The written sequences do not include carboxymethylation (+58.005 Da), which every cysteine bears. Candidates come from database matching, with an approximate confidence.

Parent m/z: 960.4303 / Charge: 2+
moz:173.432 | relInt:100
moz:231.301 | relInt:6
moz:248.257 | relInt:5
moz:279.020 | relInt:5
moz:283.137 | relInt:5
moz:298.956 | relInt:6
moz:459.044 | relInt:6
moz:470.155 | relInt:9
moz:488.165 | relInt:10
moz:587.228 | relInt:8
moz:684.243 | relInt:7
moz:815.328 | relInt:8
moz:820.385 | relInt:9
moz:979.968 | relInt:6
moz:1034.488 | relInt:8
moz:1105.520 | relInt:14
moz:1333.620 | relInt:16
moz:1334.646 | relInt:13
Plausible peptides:
  [Formyl]-TQDDVDIADVAYYFEK: 35%
  anything else: 65%
Precursor neutral mass: 1918.846 Da
Matched peaks:
  470.155 b(4)-18
  488.165 b(4)
  587.228 b(5)
  684.243 b(6)-18
  815.328 b(7)
  820.385 y(6)
  1034.488 y(8)
  1105.520 y(9)
  1333.620 y(11)

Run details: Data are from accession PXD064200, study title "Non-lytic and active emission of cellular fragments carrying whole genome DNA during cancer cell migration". Taxonomy: Mus musculus. The study characterises large non-lytic cellular fragments, termed motile vesicles (MoVes), released by migrating cancer cells, and asks whether they carry genomic DNA and distinct proteins. Vesicle proteins isolated from the conditioned medium of mouse 4T1 breast cancer cells were profiled by LC-MS/MS. Only one run is deposited here, so no comparisons are supported. Digestion: trypsin. Measured on Orbitrap Fusion.